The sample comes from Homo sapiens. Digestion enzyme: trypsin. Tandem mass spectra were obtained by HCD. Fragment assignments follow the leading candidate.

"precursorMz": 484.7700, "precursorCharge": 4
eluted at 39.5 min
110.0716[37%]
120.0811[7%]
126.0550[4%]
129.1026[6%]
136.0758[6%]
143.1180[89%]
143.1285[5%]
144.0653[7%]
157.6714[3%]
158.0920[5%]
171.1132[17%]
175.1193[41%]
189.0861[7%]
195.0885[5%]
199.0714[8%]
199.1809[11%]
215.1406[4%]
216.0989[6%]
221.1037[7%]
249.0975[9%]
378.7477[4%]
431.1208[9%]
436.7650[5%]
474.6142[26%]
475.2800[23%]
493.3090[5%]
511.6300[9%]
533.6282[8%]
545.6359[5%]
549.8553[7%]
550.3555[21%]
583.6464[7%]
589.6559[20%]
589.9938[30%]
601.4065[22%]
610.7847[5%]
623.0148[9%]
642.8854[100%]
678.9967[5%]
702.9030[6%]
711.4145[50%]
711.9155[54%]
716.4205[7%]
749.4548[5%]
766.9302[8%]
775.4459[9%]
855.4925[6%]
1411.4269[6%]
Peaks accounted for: y1 175.1193, y5 601.4065, y7 2+ 436.7650, y8 2+ 493.3090, y9 2+ 549.8553, y11 2+ 642.8854, y12 2+ 711.4145, y12 3+ 474.6142, y13 2+ 775.4459, b2 171.1132, y1-NH3 158.0920, y12-NH3 2+ 702.9030, y13-NH3 2+ 766.9302, a2 143.1180, int(HG) 195.0885, int(TI) 215.1406, H immonium 110.0716, y12 2+ iso1 711.9155
Suggested sequence: AVDTQHGEILRN[Deamidated]VTILR - 99%
Theoretical neutral mass: 1935.0538 Da; Intensity explained: 65%; Source protein: Scavenger receptor class A member 3 (SCARA3, Q6AZY7); Location: 440-456; Protein's organism: Homo sapiens; Neutral mass: 1935.051 Da